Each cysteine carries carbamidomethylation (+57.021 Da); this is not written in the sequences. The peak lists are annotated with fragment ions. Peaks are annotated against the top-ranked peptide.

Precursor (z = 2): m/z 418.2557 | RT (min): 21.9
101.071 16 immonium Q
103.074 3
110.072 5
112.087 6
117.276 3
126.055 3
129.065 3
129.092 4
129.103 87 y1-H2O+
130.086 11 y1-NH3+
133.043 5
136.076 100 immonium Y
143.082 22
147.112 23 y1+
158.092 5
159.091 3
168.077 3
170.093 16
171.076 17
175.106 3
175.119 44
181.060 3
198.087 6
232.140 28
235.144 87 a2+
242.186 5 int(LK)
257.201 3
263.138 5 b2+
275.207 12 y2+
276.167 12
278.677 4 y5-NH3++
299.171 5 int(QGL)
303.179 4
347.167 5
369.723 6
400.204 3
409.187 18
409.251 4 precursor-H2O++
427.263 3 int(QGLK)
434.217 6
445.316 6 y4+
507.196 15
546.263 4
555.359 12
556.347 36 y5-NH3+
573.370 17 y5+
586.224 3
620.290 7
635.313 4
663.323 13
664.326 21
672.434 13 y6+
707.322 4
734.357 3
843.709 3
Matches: {"YVQGLKK": "confident, 98%"}
PTMs: none
Molecular formula: C39H66N10O10
Monoisotopic mass: 834.4963 Da
Precursor error: +0.6 ppm
Matched intensity: 57%
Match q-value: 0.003
Protein's organism: Homo sapiens
Observed mass: 834.497 Da
Order not fixed by the main ion series: G4-L5

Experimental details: Biological source: Homo sapiens. Recorded for this sample: run type: fraction series; material: kidney cortex biopsy, pooled; fraction: gel slice 04. The peptides result from digestion with trypsin. MS instrument: Q Exactive HF.